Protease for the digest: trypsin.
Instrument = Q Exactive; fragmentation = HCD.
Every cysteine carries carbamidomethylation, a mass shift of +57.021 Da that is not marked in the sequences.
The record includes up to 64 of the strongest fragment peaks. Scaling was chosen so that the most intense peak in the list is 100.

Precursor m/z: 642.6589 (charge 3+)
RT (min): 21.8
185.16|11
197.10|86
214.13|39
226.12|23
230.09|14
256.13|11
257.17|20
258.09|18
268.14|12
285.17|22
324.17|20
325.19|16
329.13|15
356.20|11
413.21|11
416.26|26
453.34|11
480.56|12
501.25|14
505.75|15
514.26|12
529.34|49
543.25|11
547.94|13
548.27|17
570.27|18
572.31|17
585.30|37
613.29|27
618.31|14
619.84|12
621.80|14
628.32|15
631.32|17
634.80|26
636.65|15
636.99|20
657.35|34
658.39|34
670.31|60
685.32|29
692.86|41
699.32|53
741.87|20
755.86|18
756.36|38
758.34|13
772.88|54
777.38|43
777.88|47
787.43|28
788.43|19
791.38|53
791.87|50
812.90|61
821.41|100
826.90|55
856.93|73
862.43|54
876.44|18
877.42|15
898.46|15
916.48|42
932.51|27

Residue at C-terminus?
R, that is, arginine.

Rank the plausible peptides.
GRAPCAGPSREEELAAVR
How sure: 0.99

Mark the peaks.
* 821.41 = y15 2+
* 197.10 = b2-NH3
* 856.93 = y16 2+
* 812.90 = y15-NH3 2+
* 670.31 = b7
* 826.90 = b16 2+
* 772.88 = y14 2+
* 791.38 = b15 2+
* 699.32 = b13 2+
* 529.34 = y5
* 916.48 = y8
* 692.86 = y13 2+
* 214.13 = b2
* 585.30 = a6
* 658.39 = y6
* 657.35 = y12 2+
* 787.43 = y7
* 613.29 = b6
* 416.26 = y4
* 634.80 = b12 2+
* 226.12 = internal AGP
* 285.17 = b3
* 636.99 = parent-NH3 3+
* 876.44 = b17 2+
* 755.86 = b14 2+
* 258.09 = internal PC
* 570.27 = b11 2+
* 548.27 = y15 3+ M+1
* 329.13 = internal APC
* 505.75 = b10 2+
* 230.09 = internal PC-CO
* 547.94 = y15 3+
* 268.14 = b3-NH3